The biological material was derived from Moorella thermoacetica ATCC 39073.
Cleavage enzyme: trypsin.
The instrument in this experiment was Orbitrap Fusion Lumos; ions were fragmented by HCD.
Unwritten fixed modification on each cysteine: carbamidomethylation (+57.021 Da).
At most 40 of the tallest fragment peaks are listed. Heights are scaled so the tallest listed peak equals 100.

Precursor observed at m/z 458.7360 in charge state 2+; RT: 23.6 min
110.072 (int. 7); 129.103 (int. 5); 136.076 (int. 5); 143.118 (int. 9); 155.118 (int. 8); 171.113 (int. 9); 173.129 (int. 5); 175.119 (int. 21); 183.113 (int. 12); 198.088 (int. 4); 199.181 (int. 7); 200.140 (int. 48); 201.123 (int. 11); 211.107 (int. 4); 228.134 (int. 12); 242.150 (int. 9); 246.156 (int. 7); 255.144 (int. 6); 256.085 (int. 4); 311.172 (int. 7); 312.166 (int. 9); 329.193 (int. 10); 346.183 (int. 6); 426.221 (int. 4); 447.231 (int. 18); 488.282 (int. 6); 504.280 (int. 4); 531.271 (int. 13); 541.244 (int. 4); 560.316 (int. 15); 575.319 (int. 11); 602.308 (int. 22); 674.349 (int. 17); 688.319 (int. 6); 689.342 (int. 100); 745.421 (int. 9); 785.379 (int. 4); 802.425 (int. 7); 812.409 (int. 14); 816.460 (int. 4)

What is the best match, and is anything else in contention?
NLSAAMGPR (near certain)

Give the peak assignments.
y7	689.34
a2	200.14
y6	602.31
y1	175.12
y5	531.27
int(LS-H2O)	183.11
b2	228.13
int(LS)	201.12
y3	329.19
y3-NH3	312.17
y8	802.43
y2-NH3	255.14
int(LS-CO)	173.13
b2-NH3	211.11

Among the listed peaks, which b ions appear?
b2.